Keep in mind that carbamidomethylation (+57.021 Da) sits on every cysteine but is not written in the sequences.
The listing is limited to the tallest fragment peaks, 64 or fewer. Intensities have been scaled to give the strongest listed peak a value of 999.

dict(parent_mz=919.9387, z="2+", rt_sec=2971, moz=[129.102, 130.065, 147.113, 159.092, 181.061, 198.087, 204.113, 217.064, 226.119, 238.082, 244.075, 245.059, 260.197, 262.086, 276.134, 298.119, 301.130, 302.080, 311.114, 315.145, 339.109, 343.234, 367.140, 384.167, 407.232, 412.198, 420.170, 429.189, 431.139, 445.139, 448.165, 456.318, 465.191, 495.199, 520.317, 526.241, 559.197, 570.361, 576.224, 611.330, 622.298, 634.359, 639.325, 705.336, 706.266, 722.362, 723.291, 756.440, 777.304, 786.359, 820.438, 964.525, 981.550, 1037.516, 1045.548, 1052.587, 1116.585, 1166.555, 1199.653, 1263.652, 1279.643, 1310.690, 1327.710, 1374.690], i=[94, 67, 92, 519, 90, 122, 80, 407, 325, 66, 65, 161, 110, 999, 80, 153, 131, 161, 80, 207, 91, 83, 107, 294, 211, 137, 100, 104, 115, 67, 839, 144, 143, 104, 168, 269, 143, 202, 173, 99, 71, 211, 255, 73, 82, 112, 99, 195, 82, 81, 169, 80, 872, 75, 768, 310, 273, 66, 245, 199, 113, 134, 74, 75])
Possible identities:
1. M(ox)NWQFAPQWNLM(ox)LK | near certain, 99%
PTMs: oxidation on M1 and oxidation on M12 | Theoretical neutral mass: 1837.8644 Da | Order taken from the database: M1-N2, P7-Q8
Peak identities:
y1-H2O: 129.102
y1: 147.113
Imm-W: 159.092
b2-CH4SO: 198.087
int PQ: 226.119
b2-H2O: 244.075
b2-NH3: 245.059
y2: 260.197
b2: 262.086
int QF: 276.134
int NW: 301.130
int WQ: 315.145
y3-CH4SO: 343.234
b3-CH4SO: 384.167
y3: 407.232
int PQW: 412.198
a3: 420.170
int NWQ: 429.189
b3-NH3: 431.139
b3: 448.165
y4-CH4SO: 456.318
y4: 520.317
int PQWN: 526.241
b4-NH3: 559.197
y5-CH4SO: 570.361
b4: 576.224
y5: 634.359
int PQWNL: 639.325
b5-NH3: 706.266
b5: 723.291
y6-CH4SO: 756.440
b6-NH3: 777.304
int PQWNLM(ox): 786.359
y6: 820.438
y8-CH4SO: 981.550
y8: 1045.548
y9-CH4SO: 1052.587
y9: 1116.585
y10-CH4SO: 1199.653
y10: 1263.652
y11-CH4SO: 1327.710
y11-NH3: 1374.690

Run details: The material is from Prevotella intermedia ATCC 25611 = DSM 20706. Conditions of this sample: strain: ATCC 25611; medium: brain-heart infusion and tryptic soy broth with hemin, vitamin K and cysteine; time: 24 h growth. Enzyme used for proteolysis: trypsin. What were the spectra measured on? Orbitrap Fusion Lumos.